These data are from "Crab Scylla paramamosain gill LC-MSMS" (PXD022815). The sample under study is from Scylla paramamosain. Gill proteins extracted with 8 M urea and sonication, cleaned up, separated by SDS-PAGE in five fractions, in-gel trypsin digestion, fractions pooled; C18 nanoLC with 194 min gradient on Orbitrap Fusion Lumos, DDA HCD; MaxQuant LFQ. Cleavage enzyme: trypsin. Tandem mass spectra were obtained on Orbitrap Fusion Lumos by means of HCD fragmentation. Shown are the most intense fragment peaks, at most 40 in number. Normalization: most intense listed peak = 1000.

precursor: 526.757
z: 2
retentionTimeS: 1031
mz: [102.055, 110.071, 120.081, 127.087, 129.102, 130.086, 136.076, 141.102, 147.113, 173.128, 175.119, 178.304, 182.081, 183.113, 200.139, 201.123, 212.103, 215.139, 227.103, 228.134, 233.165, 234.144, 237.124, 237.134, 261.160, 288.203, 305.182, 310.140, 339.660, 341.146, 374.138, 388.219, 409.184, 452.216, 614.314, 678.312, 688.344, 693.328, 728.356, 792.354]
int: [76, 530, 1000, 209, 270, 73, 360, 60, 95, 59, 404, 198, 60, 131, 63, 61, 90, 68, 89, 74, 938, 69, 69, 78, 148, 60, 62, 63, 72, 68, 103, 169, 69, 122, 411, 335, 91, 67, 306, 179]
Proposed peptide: FINPEM[Oxidation]ASK, probability 99%
Monoisotopic mass: 1051.5008 Da
Bonds covered: 6 of 8
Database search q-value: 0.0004
Organism: Scylla paramamosain
Observed mass: 1051.499 Da
Order not shown by the fragments: F1-I2, P4-E5
Peak identities:
mz,ion
120.081,imm F
233.165,a2
614.314,y6-CH4SO
678.312,y6
728.356,y7-CH4SO
129.102,y1-H2O
792.354,y7
388.219,y4-CH4SO
261.160,b2
452.216,y4
374.138,PEM[Oxidation] internal
147.113,y1
212.103,NP internal
227.103,PE internal
102.055,imm E
228.134,IN internal
130.086,y1-NH3
339.660,y6(2+)
234.144,y2
341.146,NPE internal
200.139,IN-CO internal
305.182,y3